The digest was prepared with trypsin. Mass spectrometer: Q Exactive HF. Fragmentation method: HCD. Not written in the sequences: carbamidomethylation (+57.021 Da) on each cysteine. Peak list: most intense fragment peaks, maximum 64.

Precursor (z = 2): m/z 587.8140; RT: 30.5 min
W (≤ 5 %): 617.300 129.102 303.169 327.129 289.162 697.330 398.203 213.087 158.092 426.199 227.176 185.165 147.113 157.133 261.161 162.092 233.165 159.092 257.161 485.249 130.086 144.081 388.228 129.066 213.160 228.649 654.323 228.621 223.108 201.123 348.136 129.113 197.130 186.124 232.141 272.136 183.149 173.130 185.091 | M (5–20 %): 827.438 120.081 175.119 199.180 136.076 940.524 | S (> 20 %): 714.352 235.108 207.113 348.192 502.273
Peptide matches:
* SFIIPDNVGGR	0.99
Mods: none
Formula: C52H83N15O16
Monoisotopic mass: 1173.6142 Da
Bond coverage: 9 of 10
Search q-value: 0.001
Precursor neutral mass: 1173.613 Da
Residues whose order the peaks leave open: S1-F2
Fragment assignments: imm F 120.08; imm R 129.11; y1-NH3 158.09; y1 175.12; int. PD-CO 185.09; int. II-CO 199.18; a2 207.11; int. PD 213.09; int. II 227.18; y2 232.14; int. FI-CO 233.17; b2 235.11; int. FI 261.16; y3-NH3 272.14; y3 289.16; int. PDN 327.13; b3 348.19; y4 388.23; int. PDNV 426.20; y5-NH3 485.25; y5 502.27; y6 617.30; y7-NH3 697.33; y7 714.35; y8 827.44; y9 940.52